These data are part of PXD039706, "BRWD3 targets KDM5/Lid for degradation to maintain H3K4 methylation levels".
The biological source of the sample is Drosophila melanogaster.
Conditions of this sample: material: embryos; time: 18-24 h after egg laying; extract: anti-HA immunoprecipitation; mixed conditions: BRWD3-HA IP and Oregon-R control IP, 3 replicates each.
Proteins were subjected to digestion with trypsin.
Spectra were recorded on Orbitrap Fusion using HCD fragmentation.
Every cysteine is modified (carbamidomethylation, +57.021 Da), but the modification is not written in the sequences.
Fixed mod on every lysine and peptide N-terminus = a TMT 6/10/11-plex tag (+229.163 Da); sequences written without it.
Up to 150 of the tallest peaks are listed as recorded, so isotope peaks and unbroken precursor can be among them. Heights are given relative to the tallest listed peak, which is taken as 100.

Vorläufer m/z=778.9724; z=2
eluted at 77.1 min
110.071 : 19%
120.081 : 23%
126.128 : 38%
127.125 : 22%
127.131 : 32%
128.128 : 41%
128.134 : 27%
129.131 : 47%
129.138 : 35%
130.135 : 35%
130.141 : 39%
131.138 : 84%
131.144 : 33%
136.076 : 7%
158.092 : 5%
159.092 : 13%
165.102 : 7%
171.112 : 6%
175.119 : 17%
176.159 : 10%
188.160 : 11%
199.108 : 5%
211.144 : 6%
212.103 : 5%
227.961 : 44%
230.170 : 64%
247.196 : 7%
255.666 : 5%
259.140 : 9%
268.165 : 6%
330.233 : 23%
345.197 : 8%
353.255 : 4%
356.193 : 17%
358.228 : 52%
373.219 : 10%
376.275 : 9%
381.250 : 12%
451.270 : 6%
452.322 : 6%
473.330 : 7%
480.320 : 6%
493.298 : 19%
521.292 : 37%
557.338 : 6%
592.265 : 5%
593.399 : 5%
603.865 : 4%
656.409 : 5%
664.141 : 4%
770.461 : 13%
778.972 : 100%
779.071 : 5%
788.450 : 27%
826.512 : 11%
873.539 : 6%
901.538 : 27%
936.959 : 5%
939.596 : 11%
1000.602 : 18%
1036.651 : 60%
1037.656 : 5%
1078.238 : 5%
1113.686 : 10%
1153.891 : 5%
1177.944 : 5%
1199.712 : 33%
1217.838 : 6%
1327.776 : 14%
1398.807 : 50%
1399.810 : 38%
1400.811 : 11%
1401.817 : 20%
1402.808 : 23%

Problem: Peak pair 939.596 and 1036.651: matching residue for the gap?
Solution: The gap comes to 97.055. The residue that fits is proline (P), residue mass 97.053.

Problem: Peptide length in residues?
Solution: The peptide is 12 residues long.

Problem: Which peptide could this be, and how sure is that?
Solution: QYPLGLVLAPTR
Est. probability: 99%

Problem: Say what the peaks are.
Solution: tag reporter 126.13 | tag reporter 127.13 | tag reporter 127.13 | tag reporter 128.13 | tag reporter 128.13 | tag reporter 129.13 | tag reporter 129.14 | tag reporter 130.14 | tag reporter 130.14 | tag reporter 131.14 | tag reporter 131.14 | imm. Y 136.08 | y1-NH3 158.09 | internal LG 171.11 | y1 175.12 | internal PT 199.11 | internal PL 211.14 | tag ion 230.17 | y2-NH3 259.14 | internal PLG 268.17 | a1 330.23 | y3-NH3 356.19 | b1 358.23 | y3 373.22 | internal PLGL 381.25 | internal PLGLV 480.32 | a2 493.30 | b2 521.29 | y5 557.34 | internal PLGLVL 593.40 | y6 656.41 | prec-NH3(2+) 770.46 | prec(2+) 778.97 | b5 788.45 | y8 826.51 | a6 873.54 | b6 901.54 | y9 939.60 | b7 1000.60 | y10 1036.65 | y10+i 1037.66 | b8 1113.69 | y11 1199.71